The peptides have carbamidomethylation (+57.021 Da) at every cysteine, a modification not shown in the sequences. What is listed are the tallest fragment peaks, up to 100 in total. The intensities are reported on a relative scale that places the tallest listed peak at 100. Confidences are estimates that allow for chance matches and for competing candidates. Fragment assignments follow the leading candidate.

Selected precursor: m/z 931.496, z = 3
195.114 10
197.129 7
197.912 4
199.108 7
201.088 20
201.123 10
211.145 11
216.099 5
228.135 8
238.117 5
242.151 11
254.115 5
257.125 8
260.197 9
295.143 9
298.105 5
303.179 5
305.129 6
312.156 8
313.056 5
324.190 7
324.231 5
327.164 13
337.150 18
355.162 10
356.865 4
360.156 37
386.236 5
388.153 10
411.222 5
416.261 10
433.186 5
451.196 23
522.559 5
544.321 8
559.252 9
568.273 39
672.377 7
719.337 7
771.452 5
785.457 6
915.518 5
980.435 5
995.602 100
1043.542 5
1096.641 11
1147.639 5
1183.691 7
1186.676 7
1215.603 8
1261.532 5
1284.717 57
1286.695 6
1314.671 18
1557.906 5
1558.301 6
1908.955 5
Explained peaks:
m/z 199.108: int PT
m/z 201.088: int AE
m/z 201.123: int SL
m/z 211.145: int PL
m/z 216.099: int TN
m/z 242.151: int LQ
m/z 254.115: b3
m/z 257.125: int QQ
m/z 303.179: y2
m/z 324.231: int PLL
m/z 327.164: a4
m/z 337.150: b4-H2O
m/z 355.162: b4
m/z 416.261: y3
m/z 451.196: b5-H2O
m/z 544.321: y4
m/z 568.273: b6
m/z 672.377: y5
m/z 785.457: y6
m/z 980.435: b10-NH3
m/z 995.602: y8
m/z 1096.641: y9
m/z 1183.691: y10
m/z 1284.717: y11
Best candidate: [Formyl]-AGPTNVNDSLVAELVTSTPLLQQLQR
Match confidence: low, 40%
Other possibilities: something else - low, 60%
Precursor neutral mass: 2791.466 Da

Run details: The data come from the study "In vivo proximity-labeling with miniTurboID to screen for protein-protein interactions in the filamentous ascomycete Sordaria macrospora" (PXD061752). Organism of origin: Sordaria macrospora. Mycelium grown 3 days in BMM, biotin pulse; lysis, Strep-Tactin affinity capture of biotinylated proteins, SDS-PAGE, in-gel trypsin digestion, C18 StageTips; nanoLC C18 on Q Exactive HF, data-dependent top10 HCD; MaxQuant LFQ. Experimental condition: material: mycelium, biotin affinity-enriched proteins; medium: Biomalt maize medium. Proteins were proteolysed with trypsin. Acquisition was done on Q Exactive HF. These are deconvoluted peaks, so an ion of higher charge, the precursor included, can appear at its 1+ m/z.